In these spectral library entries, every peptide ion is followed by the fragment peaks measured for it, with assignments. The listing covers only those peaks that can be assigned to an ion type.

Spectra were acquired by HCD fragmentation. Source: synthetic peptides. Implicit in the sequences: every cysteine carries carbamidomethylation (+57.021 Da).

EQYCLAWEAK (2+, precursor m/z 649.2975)
102.055 12 a1
129.103 15 y1-H2O
130.087 9 y1-NH3
133.043 15 Imm-C(cam)
136.076 83 Imm-Y
147.113 22 y1
159.091 7 Imm-W
200.140 8 y2-H2O
218.150 63 y2
240.098 87 b2-H2O
241.080 17 b2-NH3
246.126 8 internal-CL-CO
258.106 46 b2
274.122 8 internal-CL
316.129 12 internal-WE
324.100 18 internal-YC
329.182 34 y3-H2O
345.159 17 internal-CLA
347.193 35 y3
403.161 40 b3-H2O
437.186 12 internal-YCL
458.203 8 internal-AWEA
531.241 7 internal-CLAW
533.272 71 y4
563.190 18 b4-H2O
576.268 8 y9-NH3^2
604.309 100 y5
717.392 73 y6
877.425 78 y7
1040.487 82 y8
ID confidence: 99%